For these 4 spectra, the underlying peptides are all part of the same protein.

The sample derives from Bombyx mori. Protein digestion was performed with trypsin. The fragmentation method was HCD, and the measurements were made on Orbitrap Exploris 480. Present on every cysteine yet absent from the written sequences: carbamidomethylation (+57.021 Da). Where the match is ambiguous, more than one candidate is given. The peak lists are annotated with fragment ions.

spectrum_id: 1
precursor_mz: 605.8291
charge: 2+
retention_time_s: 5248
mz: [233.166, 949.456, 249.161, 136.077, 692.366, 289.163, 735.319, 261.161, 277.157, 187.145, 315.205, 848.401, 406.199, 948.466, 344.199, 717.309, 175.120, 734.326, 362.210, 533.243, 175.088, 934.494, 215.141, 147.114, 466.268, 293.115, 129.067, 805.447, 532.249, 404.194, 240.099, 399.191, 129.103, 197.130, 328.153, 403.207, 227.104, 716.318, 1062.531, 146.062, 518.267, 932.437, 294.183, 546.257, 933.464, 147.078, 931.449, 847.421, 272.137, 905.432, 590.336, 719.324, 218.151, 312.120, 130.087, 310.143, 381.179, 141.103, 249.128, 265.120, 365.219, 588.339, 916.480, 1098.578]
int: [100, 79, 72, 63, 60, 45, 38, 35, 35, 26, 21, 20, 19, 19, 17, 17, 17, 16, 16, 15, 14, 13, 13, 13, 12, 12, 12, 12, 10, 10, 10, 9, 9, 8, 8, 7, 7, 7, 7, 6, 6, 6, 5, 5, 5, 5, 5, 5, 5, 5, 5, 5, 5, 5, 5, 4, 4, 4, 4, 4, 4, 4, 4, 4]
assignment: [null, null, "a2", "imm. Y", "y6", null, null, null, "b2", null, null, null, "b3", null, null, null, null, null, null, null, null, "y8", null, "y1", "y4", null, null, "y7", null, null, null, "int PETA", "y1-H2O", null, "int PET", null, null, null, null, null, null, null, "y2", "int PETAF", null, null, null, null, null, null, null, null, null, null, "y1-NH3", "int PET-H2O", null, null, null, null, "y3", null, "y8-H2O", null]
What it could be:
#1 LYEIPETAFK (prob. 90%)

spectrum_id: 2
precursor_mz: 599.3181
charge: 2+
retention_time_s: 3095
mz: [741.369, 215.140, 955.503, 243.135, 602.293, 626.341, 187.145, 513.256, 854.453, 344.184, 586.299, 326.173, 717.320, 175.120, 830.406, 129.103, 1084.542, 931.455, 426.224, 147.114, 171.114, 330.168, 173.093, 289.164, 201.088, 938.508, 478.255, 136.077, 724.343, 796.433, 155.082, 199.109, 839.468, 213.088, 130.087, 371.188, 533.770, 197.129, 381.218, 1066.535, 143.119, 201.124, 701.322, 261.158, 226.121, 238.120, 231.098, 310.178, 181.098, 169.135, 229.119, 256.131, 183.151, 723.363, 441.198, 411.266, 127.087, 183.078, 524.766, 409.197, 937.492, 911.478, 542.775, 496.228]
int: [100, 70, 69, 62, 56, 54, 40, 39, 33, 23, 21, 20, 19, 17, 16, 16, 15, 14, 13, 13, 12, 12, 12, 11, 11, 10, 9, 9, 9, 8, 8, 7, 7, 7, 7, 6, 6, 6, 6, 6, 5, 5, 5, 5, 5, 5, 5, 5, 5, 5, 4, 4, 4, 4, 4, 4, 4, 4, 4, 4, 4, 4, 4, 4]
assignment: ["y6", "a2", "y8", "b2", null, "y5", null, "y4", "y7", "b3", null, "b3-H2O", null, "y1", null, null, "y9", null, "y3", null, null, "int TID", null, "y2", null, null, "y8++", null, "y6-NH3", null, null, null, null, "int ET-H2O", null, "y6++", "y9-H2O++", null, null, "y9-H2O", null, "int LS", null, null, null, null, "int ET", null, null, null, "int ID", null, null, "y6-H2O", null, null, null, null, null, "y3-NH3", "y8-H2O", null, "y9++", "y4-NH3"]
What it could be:
#1 LETIDLSHNR (prob. 99%)

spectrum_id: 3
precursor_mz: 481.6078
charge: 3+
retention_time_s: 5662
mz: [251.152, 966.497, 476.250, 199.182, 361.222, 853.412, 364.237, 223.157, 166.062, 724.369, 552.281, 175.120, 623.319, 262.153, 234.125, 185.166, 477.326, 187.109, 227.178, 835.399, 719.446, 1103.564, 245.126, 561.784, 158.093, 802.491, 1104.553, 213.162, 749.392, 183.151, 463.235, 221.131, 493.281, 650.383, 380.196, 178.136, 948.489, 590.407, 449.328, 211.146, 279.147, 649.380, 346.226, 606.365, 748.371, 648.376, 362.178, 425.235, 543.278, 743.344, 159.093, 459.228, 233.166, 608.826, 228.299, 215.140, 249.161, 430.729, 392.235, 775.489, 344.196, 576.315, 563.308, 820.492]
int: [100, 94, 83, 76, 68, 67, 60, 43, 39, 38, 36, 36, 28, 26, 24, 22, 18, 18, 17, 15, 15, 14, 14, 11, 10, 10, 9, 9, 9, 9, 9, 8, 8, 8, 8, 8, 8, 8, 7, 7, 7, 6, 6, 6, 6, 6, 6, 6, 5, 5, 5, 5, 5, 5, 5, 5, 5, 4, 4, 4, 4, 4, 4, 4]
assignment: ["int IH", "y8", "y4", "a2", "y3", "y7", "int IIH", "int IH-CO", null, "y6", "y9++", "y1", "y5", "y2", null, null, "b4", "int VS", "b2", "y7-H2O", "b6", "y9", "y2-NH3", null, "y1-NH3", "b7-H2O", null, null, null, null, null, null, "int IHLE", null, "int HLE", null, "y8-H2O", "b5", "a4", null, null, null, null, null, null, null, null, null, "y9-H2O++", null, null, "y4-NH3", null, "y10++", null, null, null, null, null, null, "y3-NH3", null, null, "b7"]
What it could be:
#1 IIIHLETFDVSR (prob. 99%)

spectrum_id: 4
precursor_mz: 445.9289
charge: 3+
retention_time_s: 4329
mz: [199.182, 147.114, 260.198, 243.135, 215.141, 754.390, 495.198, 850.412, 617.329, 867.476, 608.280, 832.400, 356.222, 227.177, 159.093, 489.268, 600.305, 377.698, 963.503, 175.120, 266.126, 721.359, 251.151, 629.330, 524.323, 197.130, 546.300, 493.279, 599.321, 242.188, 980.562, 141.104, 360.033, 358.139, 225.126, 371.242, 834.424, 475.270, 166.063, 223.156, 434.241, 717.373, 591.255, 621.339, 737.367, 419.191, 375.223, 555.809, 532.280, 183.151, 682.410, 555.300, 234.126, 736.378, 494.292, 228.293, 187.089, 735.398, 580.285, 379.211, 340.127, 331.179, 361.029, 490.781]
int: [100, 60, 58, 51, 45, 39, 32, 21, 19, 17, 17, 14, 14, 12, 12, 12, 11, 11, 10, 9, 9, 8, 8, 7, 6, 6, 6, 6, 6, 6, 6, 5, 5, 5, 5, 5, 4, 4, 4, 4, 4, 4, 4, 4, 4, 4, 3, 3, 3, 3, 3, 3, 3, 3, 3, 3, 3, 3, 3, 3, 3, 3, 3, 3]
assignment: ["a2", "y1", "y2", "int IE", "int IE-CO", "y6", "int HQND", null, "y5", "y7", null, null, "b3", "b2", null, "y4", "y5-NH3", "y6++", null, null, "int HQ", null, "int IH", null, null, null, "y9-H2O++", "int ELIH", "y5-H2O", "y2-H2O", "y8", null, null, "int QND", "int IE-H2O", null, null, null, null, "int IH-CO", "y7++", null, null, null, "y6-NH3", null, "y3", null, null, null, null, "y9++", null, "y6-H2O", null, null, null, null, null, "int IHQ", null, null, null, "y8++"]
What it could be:
#1 LIELIHQNDLK (prob. 99%)

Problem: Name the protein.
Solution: Uncharacterized protein (A0A8R1WG48).

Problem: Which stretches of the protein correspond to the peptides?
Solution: LETIDLSHNR (148-157), IIIHLETFDVSR (265-276), LYEIPETAFK (416-425), LIELIHQNDLK (493-503).

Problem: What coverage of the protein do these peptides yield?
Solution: Of 726 residues, they cover 43 (6%).